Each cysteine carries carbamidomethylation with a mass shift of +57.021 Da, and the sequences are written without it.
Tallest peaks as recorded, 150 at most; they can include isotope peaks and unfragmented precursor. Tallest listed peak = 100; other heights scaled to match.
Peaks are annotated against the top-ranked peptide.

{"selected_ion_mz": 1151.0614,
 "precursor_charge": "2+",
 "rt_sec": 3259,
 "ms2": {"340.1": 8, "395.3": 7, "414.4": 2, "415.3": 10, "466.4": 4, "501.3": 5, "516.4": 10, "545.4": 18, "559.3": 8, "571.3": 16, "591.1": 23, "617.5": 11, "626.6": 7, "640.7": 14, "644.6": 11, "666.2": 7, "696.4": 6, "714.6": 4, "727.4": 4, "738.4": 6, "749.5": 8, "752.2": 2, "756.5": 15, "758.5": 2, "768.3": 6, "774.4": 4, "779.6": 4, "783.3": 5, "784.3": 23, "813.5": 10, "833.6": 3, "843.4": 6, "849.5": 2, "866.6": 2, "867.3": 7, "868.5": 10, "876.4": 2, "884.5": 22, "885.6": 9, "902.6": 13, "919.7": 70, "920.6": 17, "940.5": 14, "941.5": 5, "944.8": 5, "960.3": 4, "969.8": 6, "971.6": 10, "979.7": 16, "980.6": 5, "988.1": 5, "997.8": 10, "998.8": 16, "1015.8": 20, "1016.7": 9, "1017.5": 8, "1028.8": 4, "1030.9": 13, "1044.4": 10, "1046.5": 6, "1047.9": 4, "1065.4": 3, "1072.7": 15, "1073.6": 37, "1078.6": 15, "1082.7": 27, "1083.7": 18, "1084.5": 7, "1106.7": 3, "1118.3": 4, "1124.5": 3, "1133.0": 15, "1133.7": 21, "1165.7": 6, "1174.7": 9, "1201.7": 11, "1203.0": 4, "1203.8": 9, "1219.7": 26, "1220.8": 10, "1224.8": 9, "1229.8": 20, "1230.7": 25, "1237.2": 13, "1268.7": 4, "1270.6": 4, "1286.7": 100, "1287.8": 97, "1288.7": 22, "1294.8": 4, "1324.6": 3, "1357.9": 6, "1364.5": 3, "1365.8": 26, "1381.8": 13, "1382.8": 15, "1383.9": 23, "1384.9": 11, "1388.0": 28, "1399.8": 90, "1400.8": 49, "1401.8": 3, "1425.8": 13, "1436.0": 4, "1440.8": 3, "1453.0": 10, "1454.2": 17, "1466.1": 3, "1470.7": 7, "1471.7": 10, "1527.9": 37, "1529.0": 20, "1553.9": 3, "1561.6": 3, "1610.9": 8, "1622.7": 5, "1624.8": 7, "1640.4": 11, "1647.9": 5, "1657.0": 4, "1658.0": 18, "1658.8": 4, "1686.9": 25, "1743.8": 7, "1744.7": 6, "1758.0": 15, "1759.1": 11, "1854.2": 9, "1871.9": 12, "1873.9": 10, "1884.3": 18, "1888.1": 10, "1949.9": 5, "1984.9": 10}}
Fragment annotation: 1286.7 y(12), 1287.8 y(12) isotope, 1399.8 y(13), 919.7 y(9), 1400.8 y(13) isotope, 1527.9 y(15), 1082.7 y(10), 1219.7 b(12), 884.5 b(9)-H2O, 1229.8 y(11), 1015.8 b(10), 1529.0 y(15) isotope, 1083.7 y(10) isotope, 920.6 y(9) isotope, 1072.7 b(11), 756.5 b(7)-H2O, 1382.8 b(13), 1758.0 y(17), 1381.8 y(13)-H2O, 902.6 b(9), 1871.9 b(18), 1759.1 y(17) isotope, 1201.7 b(12)-H2O, 617.5 a(6), 813.5 b(8)-H2O, 1220.8 b(12) isotope, 516.4 a(5), 1984.9 b(19), 415.3 b(4), 1016.7 b(10) isotope, 885.6 b(9)-H2O isotope, 559.3 y(5), 714.6 y(7)-NH3, 1268.7 y(12)-H2O, 1657.0 y(16), 774.4 b(7)
Top candidate: LTAEETEGALGFYSTDGELLGK
Probability correct: 99%
Also possible: none
PTMs: none | Molecular formula: C101H157N23O38 | Precursor mass error: +1.0 ppm | Explained intensity: 48% | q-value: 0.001 | Species: Acanthamoeba castellanii | Cleavage: one end was not made by the enzyme

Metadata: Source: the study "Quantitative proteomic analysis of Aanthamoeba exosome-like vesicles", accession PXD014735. The biological source of the sample is Acanthamoeba castellanii. The study characterises extracellular vesicles released by the free-living amoeba Acanthamoeba castellanii and tests their effects on host cells. Vesicles purified from culture supernatant were profiled by label-free LC-MS/MS proteomics in a single run. Recorded for this sample: strain: ATCC 30010; material: extracellular vesicles from culture supernatant; medium: PYG medium (proteose peptone yeast extract glucose); extract: exosome-like vesicle protein, trypsin digest, desalted. Cleavage enzyme: trypsin. Run on LTQ Orbitrap, fragmented with CID. Expect fragment mass errors of up to 0.5 m/z.